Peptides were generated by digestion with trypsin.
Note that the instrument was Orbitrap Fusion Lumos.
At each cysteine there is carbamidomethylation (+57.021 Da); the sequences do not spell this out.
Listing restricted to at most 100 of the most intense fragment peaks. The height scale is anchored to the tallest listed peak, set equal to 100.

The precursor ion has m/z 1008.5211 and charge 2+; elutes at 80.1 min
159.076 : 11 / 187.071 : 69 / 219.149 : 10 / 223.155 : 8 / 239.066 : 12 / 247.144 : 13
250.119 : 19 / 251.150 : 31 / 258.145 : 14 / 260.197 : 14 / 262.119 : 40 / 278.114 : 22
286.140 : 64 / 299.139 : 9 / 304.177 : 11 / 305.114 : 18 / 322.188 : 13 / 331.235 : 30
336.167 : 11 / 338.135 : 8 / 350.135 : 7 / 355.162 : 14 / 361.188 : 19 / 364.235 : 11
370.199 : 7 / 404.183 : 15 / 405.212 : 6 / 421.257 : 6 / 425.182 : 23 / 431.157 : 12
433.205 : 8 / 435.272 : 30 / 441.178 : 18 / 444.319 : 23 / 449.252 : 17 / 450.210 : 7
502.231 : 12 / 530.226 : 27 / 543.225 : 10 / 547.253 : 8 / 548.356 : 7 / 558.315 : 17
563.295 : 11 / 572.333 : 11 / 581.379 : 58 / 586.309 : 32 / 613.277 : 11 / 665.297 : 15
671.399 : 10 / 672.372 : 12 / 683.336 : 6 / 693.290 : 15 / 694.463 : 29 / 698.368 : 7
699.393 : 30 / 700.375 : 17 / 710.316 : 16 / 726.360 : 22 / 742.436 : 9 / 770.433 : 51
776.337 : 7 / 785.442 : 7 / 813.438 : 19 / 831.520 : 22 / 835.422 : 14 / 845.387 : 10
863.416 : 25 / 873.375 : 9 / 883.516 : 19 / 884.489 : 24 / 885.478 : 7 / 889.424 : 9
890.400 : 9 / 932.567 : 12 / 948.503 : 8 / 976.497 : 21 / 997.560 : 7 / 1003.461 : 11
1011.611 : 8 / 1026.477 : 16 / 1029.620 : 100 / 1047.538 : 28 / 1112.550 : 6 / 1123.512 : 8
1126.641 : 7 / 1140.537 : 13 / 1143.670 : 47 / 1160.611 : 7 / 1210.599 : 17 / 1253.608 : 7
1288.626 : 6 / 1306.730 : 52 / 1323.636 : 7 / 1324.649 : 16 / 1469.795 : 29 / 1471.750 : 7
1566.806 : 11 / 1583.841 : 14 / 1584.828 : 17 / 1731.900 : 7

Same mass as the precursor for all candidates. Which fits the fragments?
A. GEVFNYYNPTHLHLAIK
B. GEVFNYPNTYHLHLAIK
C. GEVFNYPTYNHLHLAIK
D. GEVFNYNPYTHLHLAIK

It's A: GEVFNYYNPTHLHLAIK. The counts of b and y ions that match are 19 for A, 14 for B, 14 for C and 15 for D.

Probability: 99%
Peak labels:
mz,ion
159.076,a2
187.071,b2
219.149,int. VF-CO
223.155,int. HL-CO
247.144,int. VF
250.119,int. NY-CO
251.150,int. HL
258.145,a3
260.197,y2
262.119,int. FN
278.114,int. NY
286.140,b3
322.188,int. HLA
331.235,y3
336.167,int. PTH
361.188,int. VFN
364.235,int. LHL
405.212,a4
425.182,int. FNY
433.205,b4
435.272,int. LHLA
441.178,int. NYY
444.319,y4
449.252,int. PTHL
450.210,int. NPTH
530.226,b5-NH3
547.253,b5
572.333,y10++
581.379,y5
586.309,int. PTHLH
693.290,b6-NH3
694.463,y6
699.393,int. PTHLHL
710.316,b6
831.520,y7
845.387,a7
873.375,b7
932.567,y8
1011.611,y9-H2O
1029.620,y9
1126.641,y10-NH3
1143.670,y10
1306.730,y11
1469.795,y12
1566.806,y13-NH3
1583.841,y13